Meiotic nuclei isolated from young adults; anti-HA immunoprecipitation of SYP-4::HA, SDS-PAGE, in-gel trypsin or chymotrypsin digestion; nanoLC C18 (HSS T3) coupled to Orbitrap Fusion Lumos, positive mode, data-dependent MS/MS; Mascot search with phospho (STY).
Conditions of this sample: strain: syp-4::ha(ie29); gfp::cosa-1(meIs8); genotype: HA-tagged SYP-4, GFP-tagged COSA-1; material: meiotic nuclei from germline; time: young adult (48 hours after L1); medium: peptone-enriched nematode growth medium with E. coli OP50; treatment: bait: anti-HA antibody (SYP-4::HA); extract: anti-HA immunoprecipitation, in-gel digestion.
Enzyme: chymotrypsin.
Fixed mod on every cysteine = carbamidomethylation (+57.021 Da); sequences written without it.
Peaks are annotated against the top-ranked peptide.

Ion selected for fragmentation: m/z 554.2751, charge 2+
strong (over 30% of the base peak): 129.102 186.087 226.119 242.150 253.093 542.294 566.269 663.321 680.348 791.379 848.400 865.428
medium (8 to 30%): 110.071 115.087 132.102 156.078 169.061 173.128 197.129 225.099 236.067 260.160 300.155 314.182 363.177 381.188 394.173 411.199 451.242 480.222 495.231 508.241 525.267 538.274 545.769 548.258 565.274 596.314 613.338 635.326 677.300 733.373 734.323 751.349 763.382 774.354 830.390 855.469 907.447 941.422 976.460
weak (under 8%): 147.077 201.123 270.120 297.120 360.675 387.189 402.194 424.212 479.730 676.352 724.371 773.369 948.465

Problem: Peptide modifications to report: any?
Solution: No reportable modification.

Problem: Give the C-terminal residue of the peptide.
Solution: That is leucine or isoleucine (L/I).

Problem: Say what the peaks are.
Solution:
y1 132.102
y2 260.160
y5 542.294
y9 855.469
b2 253.093
b3 381.188
b5 495.231
b6 566.269
b7 663.321
b8 791.379
b9 848.400
b10 976.460
y2-H2O 242.150
y3-NH3 300.155
y5-NH3 525.267
b3-H2O 363.177
b6-H2O 548.258
b8-H2O 773.369
b8-NH3 774.354
b8-H2O^2+ 387.189
b9-H2O 830.390
b10-H2O^2+ 479.730
b10-NH3^2+ 480.222
a2 225.099
a6 538.274
a7 635.326
a8 763.382
a10 948.465
prec-NH3^2+ 545.769
internal-QG 186.087
internal-PQ 226.119
internal-KGGA 314.182
internal-PQGQ 411.199
imm. H 110.071

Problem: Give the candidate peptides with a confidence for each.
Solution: DHKGGAPQGQL
ID confidence: 90%

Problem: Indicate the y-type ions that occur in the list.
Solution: y1, y2, y5 and y9.

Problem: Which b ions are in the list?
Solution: b2, b3, b5, b6, b7, b8, b9 and b10.